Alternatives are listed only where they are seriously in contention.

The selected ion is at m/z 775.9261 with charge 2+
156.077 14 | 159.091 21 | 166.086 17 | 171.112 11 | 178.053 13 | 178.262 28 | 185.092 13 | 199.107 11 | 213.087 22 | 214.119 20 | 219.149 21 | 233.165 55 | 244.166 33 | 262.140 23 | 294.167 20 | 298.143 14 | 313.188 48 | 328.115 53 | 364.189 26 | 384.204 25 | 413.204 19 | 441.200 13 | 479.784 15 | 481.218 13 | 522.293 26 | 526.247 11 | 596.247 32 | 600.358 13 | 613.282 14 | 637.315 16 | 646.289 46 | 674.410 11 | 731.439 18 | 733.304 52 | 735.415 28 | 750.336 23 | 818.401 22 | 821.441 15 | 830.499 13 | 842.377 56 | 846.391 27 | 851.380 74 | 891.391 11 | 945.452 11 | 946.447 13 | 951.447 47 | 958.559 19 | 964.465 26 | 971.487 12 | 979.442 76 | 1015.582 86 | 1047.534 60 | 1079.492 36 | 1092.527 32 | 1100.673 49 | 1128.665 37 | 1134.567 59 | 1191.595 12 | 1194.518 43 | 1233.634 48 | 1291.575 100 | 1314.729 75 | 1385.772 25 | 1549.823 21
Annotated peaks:
166.086  y1
294.167  b2
674.410  b6
731.439  b7
830.499  b8
958.559  b9
479.784  b9++
1015.582  b10
1128.665  b11
600.358  b12++
1314.729  b13
1385.772  b14
1100.673  a11
Putative IDs:
* HRPIGIGVQGLADAF (prob. 99%)
Molecular formula: C70H111N21O19; Calculated monoisotopic mass: 1549.8365 Da; Precursor error: +0.7 ppm; Matched intensity: 20%; Bond coverage: 10 of 14; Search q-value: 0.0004; From protein: Ribonucleoside-diphosphate reductase large subunit (Rrm1, P07742); Residues: 498-512; Species: Mus musculus; Order not fixed by the main ion series: H1-R2, P3-I6

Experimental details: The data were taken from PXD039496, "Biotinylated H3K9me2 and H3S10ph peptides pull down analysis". Sample organism: Mus musculus. Digestion was done with trypsin. Which instrument? Orbitrap Fusion Lumos. Fragment peaks have been charge-reduced to 1+ wherever their charge could be determined.